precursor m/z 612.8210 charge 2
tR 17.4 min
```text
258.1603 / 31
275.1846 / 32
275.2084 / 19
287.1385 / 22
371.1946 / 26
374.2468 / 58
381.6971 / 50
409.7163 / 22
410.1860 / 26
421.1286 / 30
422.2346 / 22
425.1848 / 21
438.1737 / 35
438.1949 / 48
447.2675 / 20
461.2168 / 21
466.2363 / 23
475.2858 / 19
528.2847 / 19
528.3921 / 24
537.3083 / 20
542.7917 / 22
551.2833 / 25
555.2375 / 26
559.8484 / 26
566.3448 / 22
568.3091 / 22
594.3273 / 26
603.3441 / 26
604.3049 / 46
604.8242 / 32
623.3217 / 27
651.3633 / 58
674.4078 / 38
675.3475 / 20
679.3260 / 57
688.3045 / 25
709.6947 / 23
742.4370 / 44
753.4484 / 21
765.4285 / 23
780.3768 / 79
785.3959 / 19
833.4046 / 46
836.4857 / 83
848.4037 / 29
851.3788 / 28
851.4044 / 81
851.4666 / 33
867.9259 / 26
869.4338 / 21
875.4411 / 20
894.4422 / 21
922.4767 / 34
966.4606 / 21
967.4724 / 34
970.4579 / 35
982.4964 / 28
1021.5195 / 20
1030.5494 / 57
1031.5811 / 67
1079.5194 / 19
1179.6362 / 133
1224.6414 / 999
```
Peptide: [+57.0215]-HNEIQTANIK, probability 50%; else H[+57.0215]NEIQTANIK, probability 35%
The fragments leave the site open.
Peak annotations (top candidate):
```text
258.1603 / 31 ?
275.1846 / 32 ?
275.2084 / 19 ?
287.1385 / 22 ?
371.1946 / 26 ?
374.2468 / 58 y3
381.6971 / 50 ?
409.7163 / 22 ?
410.1860 / 26 a3
421.1286 / 30 ?
422.2346 / 22 ?
425.1848 / 21 ?
438.1737 / 35 b3
438.1949 / 48 ?
447.2675 / 20 ?
461.2168 / 21 ?
466.2363 / 23 ?
475.2858 / 19 ?
528.2847 / 19 ?
528.3921 / 24 ?
537.3083 / 20 ?
542.7917 / 22 ?
551.2833 / 25 ?
555.2375 / 26 ?
559.8484 / 26 ?
566.3448 / 22 ?
568.3091 / 22 ?
594.3273 / 26 ?
603.3441 / 26 ?
604.3049 / 46 p-NH3 2+
604.8242 / 32 ?
623.3217 / 27 ?
651.3633 / 58 ?
674.4078 / 38 ?
675.3475 / 20 ?
679.3260 / 57 b5
688.3045 / 25 ?
709.6947 / 23 ?
742.4370 / 44 ?
753.4484 / 21 ?
765.4285 / 23 ?
780.3768 / 79 b6
785.3959 / 19 ?
833.4046 / 46 b7-H2O
836.4857 / 83 ?
848.4037 / 29 ?
851.3788 / 28 ?
851.4044 / 81 b7
851.4666 / 33 ?
867.9259 / 26 ?
869.4338 / 21 ?
875.4411 / 20 ?
894.4422 / 21 ?
922.4767 / 34 ?
966.4606 / 21 ?
967.4724 / 34 ?
970.4579 / 35 ?
982.4964 / 28 ?
1021.5195 / 20 ?
1030.5494 / 57 y9
1031.5811 / 67 ?
1079.5194 / 19 ?
1179.6362 / 133 ?
1224.6414 / 999 p
```

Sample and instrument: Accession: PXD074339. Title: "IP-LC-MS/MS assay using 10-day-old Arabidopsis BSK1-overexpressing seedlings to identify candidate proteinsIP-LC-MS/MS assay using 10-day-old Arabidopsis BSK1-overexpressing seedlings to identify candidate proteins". The sample is from Arabidopsis thaliana. Conditions of this sample: material: seedlings; time: 10 days; extract: anti-GFP immunoprecipitation. Proteolysis: trypsin. The peptide ions were fragmented by CID; the mass spectrometer was timsTOF Pro.